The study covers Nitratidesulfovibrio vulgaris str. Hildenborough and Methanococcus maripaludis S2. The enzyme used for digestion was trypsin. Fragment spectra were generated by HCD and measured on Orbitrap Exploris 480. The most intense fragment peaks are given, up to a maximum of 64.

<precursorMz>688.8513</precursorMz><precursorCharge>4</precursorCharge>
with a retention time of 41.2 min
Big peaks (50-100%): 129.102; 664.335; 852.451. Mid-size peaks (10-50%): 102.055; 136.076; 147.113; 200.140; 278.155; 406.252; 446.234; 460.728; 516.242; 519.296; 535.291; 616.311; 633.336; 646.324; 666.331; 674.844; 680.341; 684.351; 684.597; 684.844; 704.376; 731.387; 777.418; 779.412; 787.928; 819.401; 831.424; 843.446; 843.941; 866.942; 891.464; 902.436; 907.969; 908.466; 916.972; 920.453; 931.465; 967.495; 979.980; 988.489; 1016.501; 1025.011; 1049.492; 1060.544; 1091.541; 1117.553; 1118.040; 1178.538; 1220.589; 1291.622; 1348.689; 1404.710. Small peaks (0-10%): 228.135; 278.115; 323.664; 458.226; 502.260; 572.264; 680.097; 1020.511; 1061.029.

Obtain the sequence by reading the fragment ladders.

The 4+ precursor at m/z 688.8513 corresponds to a neutral mass of 2751.376 Da.

y-ion series, C-terminus onward, starting at 19.018 (water plus a proton):
y1 147.113: +128.095 = K
y2 278.155: +131.042 = M
y3 406.252: +128.097 = K
y4 535.291: +129.039 = E
y5 664.335: +129.044 = E
y6 777.418: +113.083 = L/I
y7 891.464: +114.046 = N
y8 1020.511: +129.047 = E
y9 1091.541: +71.030 = A
y10 1220.589: +129.048 = E
y11 1348.689: +128.100 = K
Gap between the last y ion and the whole peptide (MH+): 1403.69 = a stretch that the mass alone does not identify

Beginning at a proton (1.007), read the b ions from the N-terminus:
b(n) 519.296: +518.289 = a stretch that the mass alone does not identify
b(n) 633.336: +114.040 = N
b(n) 704.376: +71.040 = A
b(n) 819.401: +115.025 = D
b(n) 920.453: +101.052 = T
b(n) 1049.492: +129.039 = E
b(n) 1178.538: +129.046 = E
b(n) 1291.622: +113.084 = L/I
b(n) 1404.710: +113.088 = L/I

Putting the steps together: (518.289 Da)NADTEELLKEAENLEEKMK. This is not a full sequence. L stands for leucine or isoleucine, which have the same mass.

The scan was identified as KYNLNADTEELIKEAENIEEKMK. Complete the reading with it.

KYNL weighs 518.285, for the gap of 518.289.
Its calculated mass is 2751.364 Da, and the precursor gives 2751.376.

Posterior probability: 99%
Matched peaks:
* 102.055 = imm(E)
* 129.102 = y1-18
* 136.076 = imm(Y)
* 147.113 = y1
* 200.140 = internal-NL-28
* 228.135 = internal-NL
* 278.115 = internal-YN
* 278.155 = y2
* 323.664 = y5-18(2+)
* 406.252 = y3
* 446.234 = y7(2+)
* 458.226 = internal-KEAE
* 460.728 = b8(2+)
* 516.242 = b9-18(2+)
* 519.296 = b4
* 535.291 = y4
* 616.311 = b5-17
* 633.336 = b5
* 664.335 = y5
* 666.331 = y11-17(2+)
* 674.844 = y11(2+)
* 684.351 = precursor-18(4+)
* 684.597 = precursor-17(4+)
* 684.844 = precursor-17(4+) 13C
* 704.376 = b6
* 731.387 = y12(2+)
* 777.418 = y6
* 779.412 = y13-17(2+)
* 787.928 = y13(2+)
* 819.401 = b7
* 831.424 = b14(2+)
* 843.446 = y14-18(2+)
* 843.941 = y14-17(2+)
* 852.451 = y14(2+)
* 866.942 = b15(2+)
* 891.464 = y7
* 902.436 = b8-18
* 907.969 = y15-18(2+)
* 908.466 = y15-17(2+)
* 916.972 = y15(2+)
* 920.453 = b8
* 931.465 = b16(2+)
* 967.495 = y16(2+)
* 979.980 = b17-17(2+)
* 988.489 = b17(2+)
* 1016.501 = y17-17(2+)
* 1020.511 = y8
* 1025.011 = y17(2+)
* 1049.492 = b9
* 1091.541 = y9
* 1117.553 = y19(2+)
* 1178.538 = b10
* 1220.589 = y10
* 1291.622 = b11
* 1348.689 = y11
* 1404.710 = b12